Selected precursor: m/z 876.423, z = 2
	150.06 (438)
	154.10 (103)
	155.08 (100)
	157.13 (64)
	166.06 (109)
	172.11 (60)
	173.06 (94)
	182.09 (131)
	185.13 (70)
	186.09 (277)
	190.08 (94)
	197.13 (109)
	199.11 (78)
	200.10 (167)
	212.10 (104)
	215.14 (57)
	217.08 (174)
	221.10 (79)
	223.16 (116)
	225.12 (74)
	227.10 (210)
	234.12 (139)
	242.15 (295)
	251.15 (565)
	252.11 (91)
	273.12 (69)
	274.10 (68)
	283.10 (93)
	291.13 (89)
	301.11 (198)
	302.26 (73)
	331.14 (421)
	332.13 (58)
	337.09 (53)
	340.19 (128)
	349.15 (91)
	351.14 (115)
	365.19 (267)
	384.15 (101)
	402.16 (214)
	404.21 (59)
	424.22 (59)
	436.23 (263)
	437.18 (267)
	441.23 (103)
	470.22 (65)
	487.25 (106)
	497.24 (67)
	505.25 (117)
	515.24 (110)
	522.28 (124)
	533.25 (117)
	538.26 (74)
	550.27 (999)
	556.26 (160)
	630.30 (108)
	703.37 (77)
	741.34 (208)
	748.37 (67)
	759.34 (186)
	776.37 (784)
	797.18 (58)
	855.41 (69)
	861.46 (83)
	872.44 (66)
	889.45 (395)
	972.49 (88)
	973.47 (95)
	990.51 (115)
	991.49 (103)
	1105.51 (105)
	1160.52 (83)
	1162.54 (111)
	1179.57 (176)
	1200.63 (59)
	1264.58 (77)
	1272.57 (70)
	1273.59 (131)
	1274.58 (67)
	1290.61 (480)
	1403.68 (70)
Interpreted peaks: 550.27 (b5+); 776.37 (b7+); 251.15 (b2+); 1290.61 (b12+); 150.06 (y1+); 331.14 (y3-H2O+); 889.45 (b8+); 242.15 (internal QI); 186.09 (internal NA); 365.19 (b3+); 436.23 (b4+); 402.16 (internal TDGQ); 227.10 (internal PE); 301.11 (internal DGQ); 759.34 (b7-NH3+); 217.08 (internal TD); 200.10 (internal QA); 556.26 (internal PELTD); 1273.59 (b12-NH3+); 340.19 (internal PEL); 522.28 (a5+); 533.25 (b5-NH3+); 223.16 (a2+); 990.51 (b9+); 1162.54 (b11+); 197.13 (internal LT-H2O); 630.30 (b6-NH3+); 487.25 (b9-NH3++); 1105.51 (b10+); 212.10 (internal NP); 441.23 (internal PELT); 973.47 (b9-NH3+); 173.06 (internal DG); 349.15 (y3+); 252.11 (internal HN); 972.49 (b9-H2O+); 221.10 (y2+); 199.11 (internal PE-CO); 1403.68 (b13+); 274.10 (internal TDG); 748.37 (a7+); 172.11 (internal QA-CO); 332.13 (y3-NH3+); 215.14 (internal LT)
Putative peptide: IHNANPELTDGQIQAM - secure, 99%
Modified residues: none | Elemental formula: C73H118N22O26S | Share of listed intensity explained: 72% | Cleavages seen: 13 of 15 | Protein: Acetyl-CoA carboxylase 1 (ACACA, Q13085) | Protein's organism: Homo sapiens

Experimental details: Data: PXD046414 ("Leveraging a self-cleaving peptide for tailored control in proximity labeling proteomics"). The sample under study is from Homo sapiens. Recorded for this sample: material: cells; extract: streptavidin pull-down of biotinylated proteins. The protein sample was treated with trypsin for digestion. What were the spectra measured on? Q Exactive HF. The software merged each recognised isotope cluster into one peak at charge 1.